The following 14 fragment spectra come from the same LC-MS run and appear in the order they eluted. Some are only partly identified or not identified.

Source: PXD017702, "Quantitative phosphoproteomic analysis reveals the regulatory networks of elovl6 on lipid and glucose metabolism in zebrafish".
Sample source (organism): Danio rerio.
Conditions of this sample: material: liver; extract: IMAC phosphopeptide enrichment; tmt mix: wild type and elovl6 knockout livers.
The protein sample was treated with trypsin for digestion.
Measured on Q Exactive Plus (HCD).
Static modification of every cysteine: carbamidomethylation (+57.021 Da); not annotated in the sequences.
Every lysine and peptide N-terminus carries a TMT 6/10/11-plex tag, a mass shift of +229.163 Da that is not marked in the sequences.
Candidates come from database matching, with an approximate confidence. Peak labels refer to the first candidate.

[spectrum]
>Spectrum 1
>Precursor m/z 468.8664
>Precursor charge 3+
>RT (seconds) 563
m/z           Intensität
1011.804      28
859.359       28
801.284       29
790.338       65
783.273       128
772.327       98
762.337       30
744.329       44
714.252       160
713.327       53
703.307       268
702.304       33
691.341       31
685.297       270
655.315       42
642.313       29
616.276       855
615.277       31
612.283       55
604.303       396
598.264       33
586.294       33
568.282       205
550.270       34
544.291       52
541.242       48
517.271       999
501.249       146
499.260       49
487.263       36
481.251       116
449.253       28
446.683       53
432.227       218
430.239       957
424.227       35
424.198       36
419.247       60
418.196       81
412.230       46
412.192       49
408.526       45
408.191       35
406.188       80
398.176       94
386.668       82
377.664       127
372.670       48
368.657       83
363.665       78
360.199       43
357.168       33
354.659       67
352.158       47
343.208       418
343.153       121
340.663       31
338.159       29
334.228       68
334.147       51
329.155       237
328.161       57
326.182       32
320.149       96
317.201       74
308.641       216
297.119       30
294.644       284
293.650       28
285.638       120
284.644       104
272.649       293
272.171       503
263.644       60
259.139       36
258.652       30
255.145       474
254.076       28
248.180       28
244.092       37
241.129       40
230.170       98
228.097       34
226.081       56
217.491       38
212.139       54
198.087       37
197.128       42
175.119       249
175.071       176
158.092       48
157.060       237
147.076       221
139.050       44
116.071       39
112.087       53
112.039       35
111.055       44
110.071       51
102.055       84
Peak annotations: 175.119 (y1 +R), 272.171 (y2 +P), 343.208 (y3 +A), 430.239 (y4 +S), 517.271 (y5 +S), 259.139 (y5(2+)), 604.303 (y6 +S), 691.341 (y7 +S), 317.201 (b1 +S), 432.227 (b2 +D), 714.252 (b4 +S(+79.97)D), 801.284 (b5 +S), 158.092 (y1-NH3), 255.145 (y2-NH3), 326.182 (y3-NH3), 412.230 (y4-H2O), 499.260 (y5-H2O), 586.294 (y6-H2O), 293.650 (y6-H2O(2+)), 501.249 (b3-H3PO4), 616.276 (b4-H3PO4), 703.307 (b5-H3PO4), 783.273 (b5-H2O), 790.338 (b6-H3PO4), 147.076 (internal SS-CO), 157.060 (internal SS-H2O), 175.071 (internal SS), 112.087 (immonium R-NH3), 230.170 (tag ion)
Best candidate: SDS(+79.97)DSSSSAPR, probability 0.99
Cleavages seen: 9 of 10
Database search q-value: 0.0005

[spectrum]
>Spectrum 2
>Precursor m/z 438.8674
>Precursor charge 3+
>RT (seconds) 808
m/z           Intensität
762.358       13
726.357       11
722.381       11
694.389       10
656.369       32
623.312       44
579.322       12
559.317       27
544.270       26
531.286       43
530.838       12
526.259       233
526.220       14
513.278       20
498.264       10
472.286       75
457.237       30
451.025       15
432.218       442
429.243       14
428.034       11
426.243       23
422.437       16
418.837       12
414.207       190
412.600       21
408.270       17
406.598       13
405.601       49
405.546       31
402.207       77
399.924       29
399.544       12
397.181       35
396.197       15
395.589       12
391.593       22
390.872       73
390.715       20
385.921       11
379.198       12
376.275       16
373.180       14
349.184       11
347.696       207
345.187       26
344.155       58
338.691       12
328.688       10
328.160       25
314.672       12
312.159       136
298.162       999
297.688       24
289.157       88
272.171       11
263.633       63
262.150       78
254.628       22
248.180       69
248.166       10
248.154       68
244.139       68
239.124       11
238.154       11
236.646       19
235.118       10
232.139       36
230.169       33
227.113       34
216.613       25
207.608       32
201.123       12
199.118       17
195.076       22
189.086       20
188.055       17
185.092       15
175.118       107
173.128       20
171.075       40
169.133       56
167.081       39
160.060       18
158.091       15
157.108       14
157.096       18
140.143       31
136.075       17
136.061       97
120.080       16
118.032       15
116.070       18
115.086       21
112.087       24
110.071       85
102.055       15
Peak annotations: no ion series assigned
Best candidate: none found

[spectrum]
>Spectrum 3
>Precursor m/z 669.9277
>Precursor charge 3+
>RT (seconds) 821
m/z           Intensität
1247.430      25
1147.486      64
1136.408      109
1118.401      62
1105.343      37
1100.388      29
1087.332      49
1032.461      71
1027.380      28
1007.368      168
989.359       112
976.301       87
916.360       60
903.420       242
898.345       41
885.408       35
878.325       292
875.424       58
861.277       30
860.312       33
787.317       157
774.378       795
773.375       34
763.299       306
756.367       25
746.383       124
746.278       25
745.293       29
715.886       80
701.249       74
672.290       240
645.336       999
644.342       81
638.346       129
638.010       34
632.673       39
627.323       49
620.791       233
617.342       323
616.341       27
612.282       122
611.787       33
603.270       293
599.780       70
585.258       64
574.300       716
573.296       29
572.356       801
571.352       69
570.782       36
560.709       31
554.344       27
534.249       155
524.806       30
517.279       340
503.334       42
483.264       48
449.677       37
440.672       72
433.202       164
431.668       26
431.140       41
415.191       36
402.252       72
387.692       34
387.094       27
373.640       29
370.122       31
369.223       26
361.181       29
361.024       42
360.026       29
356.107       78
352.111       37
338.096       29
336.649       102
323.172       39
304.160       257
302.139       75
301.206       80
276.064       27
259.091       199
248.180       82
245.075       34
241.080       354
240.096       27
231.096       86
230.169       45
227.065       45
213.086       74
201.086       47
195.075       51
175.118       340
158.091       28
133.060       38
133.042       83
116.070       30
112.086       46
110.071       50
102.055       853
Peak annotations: 175.118 (y1 +R), 304.160 (y2 +E), 433.202 (y3 +E), 534.249 (y4 +T), 701.249 (y5 +S(+79.97)), 861.277 (y6 +C), 431.140 (y6(2+)), 976.301 (y7 +D), 1105.343 (y8 +E), 301.206 (b1 +A), 402.252 (b2 +T), 517.279 (b3 +D), 574.300 (b4 +G), 645.336 (b5 +A), 774.378 (b6 +E), 903.420 (b7 +E), 1032.461 (b8 +E), 1147.486 (b9 +D), 158.091 (y1-NH3), 415.191 (y3-H2O), 603.270 (y5-H3PO4), 302.139 (y5-H3PO4(2+)), 763.299 (y6-H3PO4), 878.325 (y7-H3PO4), 1007.368 (y8-H3PO4), 1087.332 (y8-H2O), 1136.408 (y9-H3PO4), 627.323 (b5-H2O), 756.367 (b6-H2O), 885.408 (b7-H2O), 617.342 (a5), 746.383 (a6), 875.424 (a7), 201.086 (internal AE), 213.086 (internal TE-H2O), 227.065 (internal ED-H2O), 231.096 (internal TE), 241.080 (internal EE-H2O), 245.075 (internal ED), 259.091 (internal EE), 276.064 (internal DC), 102.055 (immonium E), 112.086 (immonium R-NH3), 133.042 (immonium C(cam)), 230.169 (tag ion)
Best candidate: ATDGAEEEDCS(+79.97)TEER, probability 0.95
Cleavages seen: 14 of 14
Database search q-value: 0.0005

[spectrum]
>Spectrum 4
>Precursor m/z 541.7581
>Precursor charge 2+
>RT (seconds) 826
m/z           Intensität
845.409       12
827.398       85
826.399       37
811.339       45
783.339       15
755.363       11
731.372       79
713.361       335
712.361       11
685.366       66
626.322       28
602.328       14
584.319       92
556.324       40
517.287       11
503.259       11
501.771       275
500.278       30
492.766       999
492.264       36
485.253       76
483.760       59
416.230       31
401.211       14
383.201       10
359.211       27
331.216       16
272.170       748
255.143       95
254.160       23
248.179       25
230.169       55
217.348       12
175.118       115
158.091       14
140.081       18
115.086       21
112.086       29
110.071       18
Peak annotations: 175.118 (y1 +R), 272.170 (y2 +P), 401.211 (y3 +E), 500.278 (y4 +V), 359.211 (b1 +E), 416.230 (b2 +G), 811.339 (b5 +S(+79.97)VE), 158.091 (y1-NH3), 254.160 (y2-H2O), 255.143 (y2-NH3), 383.201 (y3-H2O), 626.322 (y6-H3PO4), 485.253 (b3-H3PO4), 584.319 (b4-H3PO4), 713.361 (b5-H3PO4), 331.216 (a1), 783.339 (a5), 492.766 (parent-H3PO4(2+)), 112.086 (immonium R-NH3), 230.169 (tag ion)
Best candidate: EGS(+79.97)VEPR, probability 0.95
Cleavages seen: 6 of 6
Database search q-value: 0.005

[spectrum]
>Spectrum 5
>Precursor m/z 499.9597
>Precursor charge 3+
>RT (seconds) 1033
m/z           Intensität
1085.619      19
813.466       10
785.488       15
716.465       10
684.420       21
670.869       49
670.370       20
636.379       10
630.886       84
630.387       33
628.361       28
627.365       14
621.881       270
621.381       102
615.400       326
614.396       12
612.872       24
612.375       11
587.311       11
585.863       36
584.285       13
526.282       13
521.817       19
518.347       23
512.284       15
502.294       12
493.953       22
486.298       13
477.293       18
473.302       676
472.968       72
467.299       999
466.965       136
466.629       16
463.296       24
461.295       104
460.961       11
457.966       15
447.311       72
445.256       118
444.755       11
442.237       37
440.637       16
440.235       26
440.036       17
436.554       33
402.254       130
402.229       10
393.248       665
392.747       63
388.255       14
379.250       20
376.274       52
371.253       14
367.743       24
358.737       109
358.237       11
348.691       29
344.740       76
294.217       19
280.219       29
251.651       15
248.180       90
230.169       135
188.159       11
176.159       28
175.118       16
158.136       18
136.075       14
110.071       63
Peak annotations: 376.274 (y1 +K), 447.311 (y2 +A), 518.347 (y3 +A), 615.400 (y4 +P), 294.217 (b1(2+) +K), 716.465 (b2 +E), 358.737 (b2(2+)), 442.237 (b3(2+) +S(+79.97)), 526.282 (b5(2+) +PA), 684.420 (y5-H3PO4), 813.466 (y6-H3PO4), 785.488 (b3-H3PO4), 393.248 (b3-H3PO4(2+)), 477.293 (b5-H3PO4(2+)), 467.299 (parent-H3PO4(3+)), 493.953 (parent-H2O(3+)), 230.169 (tag ion)
Best candidate: KES(+79.97)PAAK, probability 0.90
Cleavages seen: 6 of 6
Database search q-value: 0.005

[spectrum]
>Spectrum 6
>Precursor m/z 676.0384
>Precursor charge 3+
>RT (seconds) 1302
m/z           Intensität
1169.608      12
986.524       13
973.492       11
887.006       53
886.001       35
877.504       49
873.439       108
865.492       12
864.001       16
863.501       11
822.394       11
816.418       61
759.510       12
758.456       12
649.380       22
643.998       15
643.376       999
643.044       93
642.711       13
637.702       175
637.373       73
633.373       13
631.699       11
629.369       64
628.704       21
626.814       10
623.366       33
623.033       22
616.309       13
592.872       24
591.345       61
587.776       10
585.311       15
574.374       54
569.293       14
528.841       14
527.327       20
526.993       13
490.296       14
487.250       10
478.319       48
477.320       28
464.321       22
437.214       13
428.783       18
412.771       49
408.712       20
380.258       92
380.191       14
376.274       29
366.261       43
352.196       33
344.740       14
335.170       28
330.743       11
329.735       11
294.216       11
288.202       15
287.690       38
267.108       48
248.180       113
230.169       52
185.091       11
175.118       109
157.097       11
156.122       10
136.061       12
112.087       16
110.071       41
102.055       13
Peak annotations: 175.118 (y1 +R), 294.216 (b1(2+) +K), 344.740 (b2(2+) +T), 759.510 (b3 +A), 380.258 (b3(2+)), 428.783 (b4(2+) +P), 478.319 (b5(2+) +V), 528.841 (b6(2+) +T), 592.872 (b7(2+) +Q), 973.492 (y8-H3PO4), 487.250 (y8-H3PO4(2+)), 1169.608 (y10-H3PO4), 585.311 (y10-H3PO4(2+)), 877.504 (b12-H3PO4(2+)), 643.376 (parent-H3PO4(3+)), 112.087 (immonium R-NH3), 230.169 (tag ion)
Best candidate: KTAPVTQTGS(+79.97)WRR, probability 0.75; alternatively KTAPVTQT(+79.97)GSWRR, probability 0.25
Localization is not certain.

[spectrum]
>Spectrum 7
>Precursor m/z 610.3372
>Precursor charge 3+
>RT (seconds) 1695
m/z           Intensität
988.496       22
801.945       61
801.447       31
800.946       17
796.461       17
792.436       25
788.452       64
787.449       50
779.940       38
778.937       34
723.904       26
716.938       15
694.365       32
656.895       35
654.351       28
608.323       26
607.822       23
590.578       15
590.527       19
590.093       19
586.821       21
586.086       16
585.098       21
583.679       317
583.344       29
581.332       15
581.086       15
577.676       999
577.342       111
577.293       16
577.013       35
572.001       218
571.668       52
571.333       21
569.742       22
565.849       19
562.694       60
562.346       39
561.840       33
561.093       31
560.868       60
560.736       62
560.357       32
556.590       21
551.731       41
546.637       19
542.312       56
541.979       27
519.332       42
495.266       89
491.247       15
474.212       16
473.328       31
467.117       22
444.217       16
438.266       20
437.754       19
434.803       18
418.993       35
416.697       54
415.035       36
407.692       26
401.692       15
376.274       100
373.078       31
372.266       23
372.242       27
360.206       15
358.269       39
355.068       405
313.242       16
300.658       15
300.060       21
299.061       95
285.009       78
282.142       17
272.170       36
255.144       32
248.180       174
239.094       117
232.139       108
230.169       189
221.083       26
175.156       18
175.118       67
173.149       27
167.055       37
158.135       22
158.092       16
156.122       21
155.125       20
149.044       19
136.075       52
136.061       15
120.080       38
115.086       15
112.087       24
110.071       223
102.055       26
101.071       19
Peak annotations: 175.118 (y1 +R), 272.170 (y2 +P), 694.365 (y5 +FQF), 372.266 (b2(2+) +RK), 158.092 (y1-NH3), 255.144 (y2-NH3), 988.496 (y8-H3PO4), 519.332 (b5-H3PO4(2+)), 656.895 (b7-H3PO4(2+)), 577.676 (parent-H3PO4(3+)), 101.071 (immonium Q), 112.087 (immonium R-NH3), 120.080 (immonium F), 230.169 (tag ion)
Best candidate: RKPQS(+79.97)FQFPR, probability 0.55

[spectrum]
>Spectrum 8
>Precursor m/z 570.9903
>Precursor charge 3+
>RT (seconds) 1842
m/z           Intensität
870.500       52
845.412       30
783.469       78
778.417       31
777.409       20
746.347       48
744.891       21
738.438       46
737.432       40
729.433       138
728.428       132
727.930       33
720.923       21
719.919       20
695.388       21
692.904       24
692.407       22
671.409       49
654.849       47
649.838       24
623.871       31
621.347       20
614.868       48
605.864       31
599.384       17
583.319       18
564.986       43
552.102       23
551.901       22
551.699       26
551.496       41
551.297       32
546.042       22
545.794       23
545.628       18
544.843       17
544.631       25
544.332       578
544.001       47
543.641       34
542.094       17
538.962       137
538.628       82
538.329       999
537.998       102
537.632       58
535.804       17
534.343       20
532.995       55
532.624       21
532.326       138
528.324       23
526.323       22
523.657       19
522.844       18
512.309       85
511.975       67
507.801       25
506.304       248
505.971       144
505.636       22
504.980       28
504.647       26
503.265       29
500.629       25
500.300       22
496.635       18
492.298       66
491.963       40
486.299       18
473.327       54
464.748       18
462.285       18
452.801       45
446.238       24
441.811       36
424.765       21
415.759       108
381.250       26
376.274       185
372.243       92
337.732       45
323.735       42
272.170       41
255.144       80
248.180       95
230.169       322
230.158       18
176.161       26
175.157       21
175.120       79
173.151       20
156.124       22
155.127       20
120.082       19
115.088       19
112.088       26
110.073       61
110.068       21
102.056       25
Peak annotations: 175.120 (y1 +R), 272.170 (y2 +P), 486.299 (y4 +TL), 599.384 (y5 +L), 783.469 (y7 +PS), 870.500 (y8 +S), 337.732 (b2(2+) +SK), 464.748 (b4(2+) +S(+79.97)S), 255.144 (y2-NH3), 372.243 (b3-H3PO4(2+)), 415.759 (b4-H3PO4(2+)), 507.801 (b6-H3PO4(2+)), 614.868 (b8-H3PO4(2+)), 654.849 (b8-H2O(2+)), 671.409 (b9-H3PO4(2+)), 538.329 (parent-H3PO4(3+)), 564.986 (parent-H2O(3+)), 512.309 (internal PSLTL), 230.169 (tag ion)
Best candidate: SKS(+79.97)SPSLTLPR, probability 0.80; alternatively SKSS(+79.97)PSLTLPR, probability 0.10; alternatively S(+79.97)KSSPSLTLPR, probability 0.10
Localization is not certain.

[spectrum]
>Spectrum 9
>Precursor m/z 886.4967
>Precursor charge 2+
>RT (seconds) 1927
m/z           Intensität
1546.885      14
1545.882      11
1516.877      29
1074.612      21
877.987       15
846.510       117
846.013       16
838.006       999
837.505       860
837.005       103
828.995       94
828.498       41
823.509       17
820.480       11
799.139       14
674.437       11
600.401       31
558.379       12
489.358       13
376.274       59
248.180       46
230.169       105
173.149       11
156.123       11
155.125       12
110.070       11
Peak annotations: 376.274 (y1 +K), 489.358 (y2 +I), 674.437 (y4 +AN), 837.505 (y5 +Y), 600.401 (b3 +LTR), 820.480 (y5-NH3), 1074.612 (y8-H3PO4), 877.987 (parent-NH3(2+)), 230.169 (tag ion)
Best candidate: LTRPAS(+79.97)YANIK, probability 0.98
Cleavages seen: 5 of 10
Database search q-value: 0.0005

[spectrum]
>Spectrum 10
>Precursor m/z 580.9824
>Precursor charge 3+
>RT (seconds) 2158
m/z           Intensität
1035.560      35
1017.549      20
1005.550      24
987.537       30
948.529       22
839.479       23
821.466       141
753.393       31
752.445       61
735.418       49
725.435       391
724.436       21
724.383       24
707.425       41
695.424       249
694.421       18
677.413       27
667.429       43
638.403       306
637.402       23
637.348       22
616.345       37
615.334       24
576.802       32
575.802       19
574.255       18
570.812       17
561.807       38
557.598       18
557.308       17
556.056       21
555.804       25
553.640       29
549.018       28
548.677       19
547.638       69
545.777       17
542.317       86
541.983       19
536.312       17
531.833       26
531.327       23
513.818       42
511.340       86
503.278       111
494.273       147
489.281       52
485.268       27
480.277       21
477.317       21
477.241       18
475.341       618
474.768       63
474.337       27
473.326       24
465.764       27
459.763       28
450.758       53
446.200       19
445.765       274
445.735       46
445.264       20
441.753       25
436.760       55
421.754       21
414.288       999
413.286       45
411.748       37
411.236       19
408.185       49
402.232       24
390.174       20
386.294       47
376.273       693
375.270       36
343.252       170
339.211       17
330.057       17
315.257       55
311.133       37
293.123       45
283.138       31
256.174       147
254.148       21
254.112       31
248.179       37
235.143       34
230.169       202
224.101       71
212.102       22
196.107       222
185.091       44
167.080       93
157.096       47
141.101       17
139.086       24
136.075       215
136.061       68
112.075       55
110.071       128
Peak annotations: 376.273 (y1 +K), 475.341 (y2 +V), 638.403 (y3 +Y), 725.435 (y4 +S), 411.748 (y5(2+) +P), 343.252 (b1 +L), 414.288 (b2 +A), 511.340 (b3 +P), 695.424 (b5 +PS), 752.445 (b6 +G), 707.425 (y4-H2O), 948.529 (y7-H3PO4), 474.768 (y7-H3PO4(2+)), 1035.560 (y8-H3PO4), 615.334 (y10-H3PO4(2+)), 677.413 (b5-H2O), 821.466 (b7-H3PO4), 1005.550 (b9-H3PO4), 315.257 (a1), 386.294 (a2), 667.429 (a5), 157.096 (internal PS-CO), 167.080 (internal PS-H2O), 185.091 (internal PS), 136.075 (immonium Y), 230.169 (tag ion)
Best candidate: LAPPSGS(+79.97)PSYVK, probability 0.99
Cleavages seen: 10 of 11
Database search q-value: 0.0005

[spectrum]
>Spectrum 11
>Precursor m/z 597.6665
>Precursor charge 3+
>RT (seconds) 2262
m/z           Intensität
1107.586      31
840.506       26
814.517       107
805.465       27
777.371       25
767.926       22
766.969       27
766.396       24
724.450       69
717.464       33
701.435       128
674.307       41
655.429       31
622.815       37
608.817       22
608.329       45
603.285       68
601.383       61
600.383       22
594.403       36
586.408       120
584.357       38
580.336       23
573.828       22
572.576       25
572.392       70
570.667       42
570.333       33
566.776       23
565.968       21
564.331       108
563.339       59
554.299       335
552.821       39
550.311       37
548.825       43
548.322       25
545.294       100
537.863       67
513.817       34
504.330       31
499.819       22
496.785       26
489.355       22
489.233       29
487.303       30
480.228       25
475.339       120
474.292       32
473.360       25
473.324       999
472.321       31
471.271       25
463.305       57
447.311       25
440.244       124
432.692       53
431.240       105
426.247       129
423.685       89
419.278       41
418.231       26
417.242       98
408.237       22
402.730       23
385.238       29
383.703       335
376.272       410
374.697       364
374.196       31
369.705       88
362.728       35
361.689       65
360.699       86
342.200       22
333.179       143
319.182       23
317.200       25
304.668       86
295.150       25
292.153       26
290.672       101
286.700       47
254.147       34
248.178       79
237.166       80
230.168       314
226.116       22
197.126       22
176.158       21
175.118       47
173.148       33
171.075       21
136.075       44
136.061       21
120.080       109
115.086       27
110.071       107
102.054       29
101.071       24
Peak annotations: 376.272 (y1 +K), 473.324 (y2 +P), 237.166 (y2(2+)), 586.408 (y3 +I), 701.435 (y4 +D), 814.517 (y5 +L), 432.692 (b6(2+)), 489.233 (b7(2+) +I), 603.285 (b9(2+) +LD), 471.271 (b3-H3PO4), 608.329 (b4-H3PO4), 304.668 (b4-H3PO4(2+)), 333.179 (b5-H3PO4(2+)), 766.396 (b6-H3PO4), 383.703 (b6-H3PO4(2+)), 423.685 (b6-H2O(2+)), 440.244 (b7-H3PO4(2+)), 480.228 (b7-H2O(2+)), 496.785 (b8-H3PO4(2+)), 1107.586 (b9-H3PO4), 554.299 (b9-H3PO4(2+)), 342.200 (internal ILD), 385.238 (internal GTIL), 110.071 (immonium H), 230.168 (tag ion)
Best candidate: TAS(+79.97)HGTILDIPK, probability 0.60; alternatively T(+79.97)ASHGTILDIPK, probability 0.35
Localization is not certain.

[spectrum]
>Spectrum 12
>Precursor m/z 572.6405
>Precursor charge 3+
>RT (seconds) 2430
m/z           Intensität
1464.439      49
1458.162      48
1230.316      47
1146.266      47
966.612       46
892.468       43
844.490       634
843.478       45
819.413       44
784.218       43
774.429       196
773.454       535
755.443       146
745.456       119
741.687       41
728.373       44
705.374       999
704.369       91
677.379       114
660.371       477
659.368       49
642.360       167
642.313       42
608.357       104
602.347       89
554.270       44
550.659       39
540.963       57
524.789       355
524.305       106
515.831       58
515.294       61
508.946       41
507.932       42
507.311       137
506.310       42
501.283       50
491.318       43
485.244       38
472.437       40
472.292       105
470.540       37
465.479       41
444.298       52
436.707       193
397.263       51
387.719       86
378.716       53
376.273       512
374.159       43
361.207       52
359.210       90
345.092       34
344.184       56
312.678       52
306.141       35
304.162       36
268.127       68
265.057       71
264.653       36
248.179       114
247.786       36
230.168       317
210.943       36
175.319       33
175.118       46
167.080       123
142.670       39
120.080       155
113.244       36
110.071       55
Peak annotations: 376.273 (y1 +K), 507.311 (y2 +M), 608.357 (y3 +T), 436.707 (y5(2+) +PS(+79.97)), 359.210 (b1 +E), 472.292 (b2 +I), 660.371 (b4 +TS), 773.454 (b5 +L), 844.490 (b6 +A), 677.379 (y4-H3PO4), 774.429 (y5-H3PO4), 387.719 (y5-H3PO4(2+)), 642.360 (b4-H2O), 755.443 (b5-H2O), 444.298 (a2), 745.456 (a5), 265.057 (internal PS(+79.97)), 230.168 (tag ion)
Best candidate: EITSLAPS(+79.97)TMK, probability 0.98
Cleavages seen: 8 of 10
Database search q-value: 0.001

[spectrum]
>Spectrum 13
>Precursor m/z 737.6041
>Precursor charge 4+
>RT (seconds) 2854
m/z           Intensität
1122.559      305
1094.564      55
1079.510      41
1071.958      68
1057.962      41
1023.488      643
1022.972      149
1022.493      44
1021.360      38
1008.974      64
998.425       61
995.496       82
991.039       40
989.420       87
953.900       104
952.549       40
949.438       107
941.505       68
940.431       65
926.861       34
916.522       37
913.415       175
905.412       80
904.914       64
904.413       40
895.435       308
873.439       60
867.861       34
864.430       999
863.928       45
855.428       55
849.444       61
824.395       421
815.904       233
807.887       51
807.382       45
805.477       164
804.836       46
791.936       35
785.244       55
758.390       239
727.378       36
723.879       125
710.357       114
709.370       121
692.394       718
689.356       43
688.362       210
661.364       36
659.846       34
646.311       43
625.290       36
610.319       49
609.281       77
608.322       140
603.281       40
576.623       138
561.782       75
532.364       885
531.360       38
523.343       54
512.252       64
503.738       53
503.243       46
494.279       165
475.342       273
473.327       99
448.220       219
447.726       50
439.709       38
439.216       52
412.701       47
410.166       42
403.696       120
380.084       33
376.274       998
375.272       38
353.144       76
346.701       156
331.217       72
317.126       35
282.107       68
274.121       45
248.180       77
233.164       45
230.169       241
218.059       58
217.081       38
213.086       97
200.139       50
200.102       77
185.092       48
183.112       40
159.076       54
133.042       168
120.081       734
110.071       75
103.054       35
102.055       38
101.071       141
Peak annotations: no ion series assigned
Best candidate: no peptide assigned

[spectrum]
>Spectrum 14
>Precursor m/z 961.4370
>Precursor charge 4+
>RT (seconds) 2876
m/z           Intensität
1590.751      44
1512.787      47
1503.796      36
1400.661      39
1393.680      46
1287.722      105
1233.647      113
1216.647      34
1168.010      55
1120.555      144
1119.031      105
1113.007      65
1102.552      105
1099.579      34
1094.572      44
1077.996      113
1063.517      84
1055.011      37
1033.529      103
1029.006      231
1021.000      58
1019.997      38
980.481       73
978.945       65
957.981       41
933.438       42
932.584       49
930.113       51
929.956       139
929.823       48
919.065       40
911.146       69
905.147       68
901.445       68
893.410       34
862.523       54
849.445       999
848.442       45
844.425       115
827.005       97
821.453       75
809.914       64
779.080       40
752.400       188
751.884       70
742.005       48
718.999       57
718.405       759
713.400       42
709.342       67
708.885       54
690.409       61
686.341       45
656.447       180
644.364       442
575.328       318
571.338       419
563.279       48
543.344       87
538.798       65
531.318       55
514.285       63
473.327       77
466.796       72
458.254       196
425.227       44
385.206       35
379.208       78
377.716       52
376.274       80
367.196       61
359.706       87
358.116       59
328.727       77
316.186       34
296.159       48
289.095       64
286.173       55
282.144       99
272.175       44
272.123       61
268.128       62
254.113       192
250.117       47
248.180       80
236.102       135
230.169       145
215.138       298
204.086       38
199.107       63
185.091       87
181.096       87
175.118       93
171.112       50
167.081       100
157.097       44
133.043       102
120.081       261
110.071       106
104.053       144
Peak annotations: 175.118 (y1 +R), 379.208 (y3 +GF), 575.328 (y5 +PV), 932.584 (y6 +K), 466.796 (y6(2+)), 531.318 (y7(2+) +E), 1287.722 (y9 +PE), 644.364 (y9(2+)), 708.885 (y10(2+) +E), 1503.796 (y11 +S), 752.400 (y11(2+)), 809.914 (y12(2+) +D), 893.410 (y13(2+) +S(+79.97)), 978.945 (y15(2+) +GN), 1077.996 (y17(2+) +PT), 718.999 (y17(3+)), 458.254 (b2 +NN), 571.338 (b3 +I), 718.405 (b4 +F), 849.445 (b5 +M), 1033.529 (b7 +PS), 1120.555 (b8 +S), 1233.647 (b9 +L), 1393.680 (b10 +C), 844.425 (y13-H3PO4(2+)), 901.445 (y14-H3PO4(2+)), 929.956 (y15-H3PO4(2+)), 980.481 (y16-H3PO4(2+)), 1029.006 (y17-H3PO4(2+)), 1102.552 (b8-H2O), 1590.751 (b12-H3PO4), 543.344 (a3), 690.409 (a4), 821.453 (a5), 157.097 (internal VG), 167.081 (internal PS-H2O), 171.112 (internal PT-CO), 181.096 (internal PT-H2O), 185.091 (internal PS), 199.107 (internal PT), 254.113 (internal PSS-H2O), 272.123 (internal PSS), 289.095 (internal CQ), 385.206 (internal PSSL), 713.400 (internal PEEK), 104.053 (immonium M), 120.081 (immonium F), 133.043 (immonium C(cam)), 230.169 (tag ion)
Best candidate: NNIFMPSSLCQS(+79.97)PTGNS(+79.97)DSEPEEKPVGFR, probability 0.99
Cleavages seen: 20 of 28
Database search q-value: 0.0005